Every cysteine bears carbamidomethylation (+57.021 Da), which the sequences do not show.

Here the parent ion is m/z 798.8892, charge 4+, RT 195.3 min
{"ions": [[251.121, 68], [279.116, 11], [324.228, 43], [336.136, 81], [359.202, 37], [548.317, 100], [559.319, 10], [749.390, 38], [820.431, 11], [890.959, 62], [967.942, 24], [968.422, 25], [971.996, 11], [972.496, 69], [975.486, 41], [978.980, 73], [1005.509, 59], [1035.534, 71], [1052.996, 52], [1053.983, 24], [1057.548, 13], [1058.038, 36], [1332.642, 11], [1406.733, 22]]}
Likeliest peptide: AGGVAKEFNTIAVDDGIAMGHDGMLYSLPSR (prob. 0.60)
Peak annotations: y3 (359.202), y5 (559.319), y12 (1332.642), y18++ (967.942), y20++ (1052.996), b10 (975.486), y9-H2O (1005.509)

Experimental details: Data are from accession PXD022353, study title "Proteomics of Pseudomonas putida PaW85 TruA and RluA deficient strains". Sample from Pseudomonas putida KT2440. Experimental condition: strain: PaW85 (KT2440 isogenic); material: whole cells; genotype: rluA deletion; medium: M9 glucose + casamino acids; time: mid-log phase. Proteins were subjected to digestion with trypsin. Mass spectrometer used: LTQ Orbitrap XL.